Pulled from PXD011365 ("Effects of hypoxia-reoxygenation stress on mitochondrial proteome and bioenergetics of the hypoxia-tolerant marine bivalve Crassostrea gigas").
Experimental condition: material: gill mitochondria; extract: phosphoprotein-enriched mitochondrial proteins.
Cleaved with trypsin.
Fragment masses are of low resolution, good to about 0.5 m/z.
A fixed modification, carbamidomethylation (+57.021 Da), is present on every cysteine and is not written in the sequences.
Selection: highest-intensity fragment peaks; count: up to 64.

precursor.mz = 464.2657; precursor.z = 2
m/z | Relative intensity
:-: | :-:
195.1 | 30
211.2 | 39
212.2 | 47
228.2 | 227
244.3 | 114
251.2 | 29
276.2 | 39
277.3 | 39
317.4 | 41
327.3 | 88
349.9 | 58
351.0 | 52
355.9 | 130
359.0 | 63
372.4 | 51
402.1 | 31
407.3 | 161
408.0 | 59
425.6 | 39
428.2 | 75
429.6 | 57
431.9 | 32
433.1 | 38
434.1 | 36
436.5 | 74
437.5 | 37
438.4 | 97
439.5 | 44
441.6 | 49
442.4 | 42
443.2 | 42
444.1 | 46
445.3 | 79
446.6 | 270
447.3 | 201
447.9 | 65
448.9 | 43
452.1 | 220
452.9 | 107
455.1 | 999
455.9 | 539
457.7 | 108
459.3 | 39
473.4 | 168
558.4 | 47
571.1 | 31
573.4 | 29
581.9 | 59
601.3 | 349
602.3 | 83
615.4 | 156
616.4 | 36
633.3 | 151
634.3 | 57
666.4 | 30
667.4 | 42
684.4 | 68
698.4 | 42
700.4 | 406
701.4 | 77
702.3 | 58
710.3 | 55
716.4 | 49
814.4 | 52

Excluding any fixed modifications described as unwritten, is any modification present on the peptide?
Modifications to report: none.

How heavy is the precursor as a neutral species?
Mass (neutral) 926.517 Da, computed as (m/z − 1.00728) × 2.

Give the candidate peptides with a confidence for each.
LNVQTQPK (99%)

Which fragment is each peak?
mz,ion
244.3,y2
372.4,y3
473.4,y4
601.3,y5
700.4,y6
814.4,y7
228.2,b2
327.3,b3
684.4,b6
211.2,b2-NH3
438.4,b4-NH3
666.4,b6-H2O
667.4,b6-NH3
602.3,y5 isotope
701.4,y6 isotope

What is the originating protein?
Titin (CGI_10016808, K1R2G8), residues 3974 to 3981 (other genes whose proteins hold it: 3).